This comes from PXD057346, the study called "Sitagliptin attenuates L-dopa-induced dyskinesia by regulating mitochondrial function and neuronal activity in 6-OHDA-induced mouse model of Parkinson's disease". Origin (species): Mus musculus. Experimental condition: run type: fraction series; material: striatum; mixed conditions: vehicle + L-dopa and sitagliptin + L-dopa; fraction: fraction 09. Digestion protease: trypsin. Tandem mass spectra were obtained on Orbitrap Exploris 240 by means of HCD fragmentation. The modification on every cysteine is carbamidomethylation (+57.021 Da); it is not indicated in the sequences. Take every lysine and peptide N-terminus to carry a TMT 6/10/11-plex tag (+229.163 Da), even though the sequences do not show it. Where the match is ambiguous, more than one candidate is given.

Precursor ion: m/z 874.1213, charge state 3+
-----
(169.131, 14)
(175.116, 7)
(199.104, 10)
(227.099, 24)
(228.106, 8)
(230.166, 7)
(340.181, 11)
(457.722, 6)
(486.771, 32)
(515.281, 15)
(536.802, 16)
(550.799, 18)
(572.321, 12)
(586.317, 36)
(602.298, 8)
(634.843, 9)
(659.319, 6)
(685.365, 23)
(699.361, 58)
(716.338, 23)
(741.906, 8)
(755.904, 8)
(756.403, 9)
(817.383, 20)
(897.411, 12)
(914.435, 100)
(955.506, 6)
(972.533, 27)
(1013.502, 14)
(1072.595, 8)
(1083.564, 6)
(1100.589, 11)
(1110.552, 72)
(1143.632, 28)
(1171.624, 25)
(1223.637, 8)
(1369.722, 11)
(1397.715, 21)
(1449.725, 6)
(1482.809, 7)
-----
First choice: AMRGIVN[Deamidated]GAAPELPVPTGGPMAGAR
Posterior probability: 90%
Formula: C110[13C]4H191N32[15N]O33S2
Precursor mass error: -15.5 ppm
Intensity explained: 89%
Bonds covered: 14 of 24
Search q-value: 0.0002
Protein match: V-type proton ATPase subunit B, brain isoform (Atp6v1b2, P62814)
Location: 5-29
Organism: Mus musculus
Residues whose order the peaks leave open: A1-N7, P20-A24
Marked peaks: y(1) at 175.116, internal PT at 199.104, internal PE at 227.099, tag ion at 230.166, internal PEL at 340.181, y(10)^2 at 457.722, b(7)^2 at 486.771, b(8)^2 at 515.281, b(9)^2 at 550.799, b(10)^2 at 586.317, y(6) at 602.298, b(11)^2 at 634.843, y(7) at 659.319, b(12)^2 at 699.361, y(8) at 716.338, b(13)^2 at 755.904, b(13)^2 M+1 at 756.403, y(9) at 817.383, y(10)-NH3 at 897.411, y(10) at 914.435, b(7)-NH3 at 955.506, b(7) at 972.533, y(11) at 1013.502, a(9) at 1072.595, b(9)-NH3 at 1083.564, b(9) at 1100.589, y(12) at 1110.552, a(10) at 1143.632, b(10) at 1171.624, y(13) at 1223.637, a(12) at 1369.722, b(12) at 1397.715, y(15) at 1449.725